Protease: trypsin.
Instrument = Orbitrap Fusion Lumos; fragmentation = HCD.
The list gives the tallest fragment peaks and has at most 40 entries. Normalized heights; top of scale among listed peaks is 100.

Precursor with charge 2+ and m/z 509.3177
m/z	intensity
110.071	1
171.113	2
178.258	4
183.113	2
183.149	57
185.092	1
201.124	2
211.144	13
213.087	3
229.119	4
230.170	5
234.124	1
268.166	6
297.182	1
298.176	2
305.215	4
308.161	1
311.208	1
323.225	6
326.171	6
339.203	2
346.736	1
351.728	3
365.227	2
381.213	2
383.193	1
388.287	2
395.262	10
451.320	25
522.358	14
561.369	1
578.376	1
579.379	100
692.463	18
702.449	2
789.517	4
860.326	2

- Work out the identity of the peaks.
  451.320	y_1 +K[+304.2071]
522.358	y_2 +A
579.379	y_3 +G
692.463	y_4 +I
346.736	y_4 2+
789.517	y_5 +P
395.262	y_5 2+
229.119	b_2 +LD
326.171	b_3 +P
561.369	y_3-H2O
308.161	b_3-H2O
201.124	a_2
298.176	a_3
171.113	internal IG
183.149	internal PI-CO
185.092	internal DP-CO
211.144	internal PI
213.087	internal DP
268.166	internal PIG
339.203	internal PIGA
383.193	internal DPIG
305.215	cleaved tag

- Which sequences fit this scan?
  LDPIGAK[+304.2071]
Match confidence: 98%

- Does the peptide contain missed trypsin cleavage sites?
  No site was missed.